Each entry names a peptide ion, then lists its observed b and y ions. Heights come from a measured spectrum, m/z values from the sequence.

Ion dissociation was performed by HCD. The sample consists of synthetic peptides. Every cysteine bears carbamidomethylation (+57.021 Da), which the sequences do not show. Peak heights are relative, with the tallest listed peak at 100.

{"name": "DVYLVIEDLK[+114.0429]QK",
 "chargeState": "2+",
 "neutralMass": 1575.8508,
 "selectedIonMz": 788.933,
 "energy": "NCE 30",
 "msms": [[1362.763, 5, "y10"], [1199.699, 19, "y9"], [1086.615, 62, "y8"], [987.547, 100, "y7"], [947.472, 1, "b8"], [874.463, 46, "y6"], [745.420, 19, "y5"], [703.403, 4, "b6"], [681.885, 6, "y10^2"], [630.393, 11, "y4"], [600.353, 2, "y9^2"], [590.318, 22, "b5"], [543.811, 3, "y8^2"], [517.309, 14, "y3"], [494.277, 2, "y7^2"], [491.250, 53, "b4"], [378.166, 85, "b3"], [275.171, 5, "y2"], [215.103, 20, "b2"], [147.113, 3, "y1"]]}

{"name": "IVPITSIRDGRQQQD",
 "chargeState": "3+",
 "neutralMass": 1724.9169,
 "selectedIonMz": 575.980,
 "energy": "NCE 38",
 "msms": [[846.370, 4, "y7"], [806.924, 1, "y14^2"], [757.390, 100, "y13^2"], [731.343, 11, "y6"], [708.863, 46, "y12^2"], [652.321, 88, "y11^2"], [601.797, 8, "y10^2"], [558.281, 3, "y9^2"], [501.739, 2, "y8^2"], [262.103, 3, "y2"], [213.160, 13, "b2"], [134.045, 7, "y1"]]}

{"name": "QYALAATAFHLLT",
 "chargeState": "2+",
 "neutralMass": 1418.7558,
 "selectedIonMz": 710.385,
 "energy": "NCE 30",
 "msms": [[1291.704, 6, "y12"], [1128.641, 35, "y11"], [1074.537, 3, "b10"], [1057.604, 28, "y10"], [944.520, 65, "y9"], [873.483, 57, "y8"], [802.446, 30, "y7"], [630.361, 14, "y5"], [618.325, 3, "b6"], [594.314, 4, "b11^2"], [547.287, 8, "b5"], [537.772, 6, "b10^2"], [483.293, 46, "y4"], [476.250, 15, "b4"], [363.166, 100, "b3"], [292.129, 78, "b2"], [233.150, 6, "y2"], [120.066, 9, "y1"]]}

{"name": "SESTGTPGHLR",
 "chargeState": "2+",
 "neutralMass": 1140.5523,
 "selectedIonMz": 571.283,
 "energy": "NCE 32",
 "msms": [[925.485, 60, "y9"], [838.453, 25, "y8"], [737.405, 46, "y7"], [680.384, 14, "y6"], [579.336, 100, "y5"], [563.231, 2, "b6"], [482.283, 4, "y4"], [463.246, 13, "y9^2"], [425.262, 4, "y3"], [419.730, 5, "y8^2"], [340.696, 3, "y6^2"], [304.114, 10, "b3"], [290.172, 8, "y5^2"], [288.203, 4, "y2"], [217.082, 53, "b2"], [175.119, 9, "y1"]]}

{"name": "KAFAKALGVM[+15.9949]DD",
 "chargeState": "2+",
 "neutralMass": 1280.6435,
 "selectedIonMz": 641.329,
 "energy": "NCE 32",
 "msms": [[1153.556, 44, "y11"], [1082.519, 60, "y10"], [1033.586, 8, "b10"], [935.450, 25, "y9"], [886.551, 71, "b9"], [864.413, 19, "y8"], [787.482, 17, "b8"], [736.318, 21, "y7"], [730.461, 44, "b7"], [665.281, 21, "y6"], [617.377, 15, "b6"], [574.810, 52, "b11^2"], [552.197, 19, "y5"], [546.340, 27, "b5"], [517.297, 25, "b10^2"], [495.176, 8, "y4"], [443.779, 19, "b9^2"], [418.245, 33, "b4"], [396.107, 100, "y3"], [347.208, 17, "b3"], [249.072, 38, "y2"], [200.139, 35, "b2"], [134.045, 23, "y1"]]}

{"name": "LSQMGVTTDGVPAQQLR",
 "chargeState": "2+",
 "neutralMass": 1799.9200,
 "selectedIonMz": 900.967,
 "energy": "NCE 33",
 "msms": [[1472.753, 11, "y14"], [1341.712, 30, "y13"], [1284.691, 9, "y12"], [1185.622, 65, "y11"], [1084.575, 27, "y10"], [990.456, 1, "b10"], [983.527, 20, "y9"], [868.500, 44, "y8"], [811.478, 4, "y7"], [717.360, 2, "b7"], [712.410, 100, "y6"], [616.312, 5, "b6"], [615.357, 3, "y5"], [544.320, 4, "y4"], [517.244, 5, "b5"], [460.222, 4, "b4"], [416.262, 5, "y3"], [329.182, 16, "b3"], [288.203, 4, "y2"], [201.123, 4, "b2"], [175.119, 9, "y1"]]}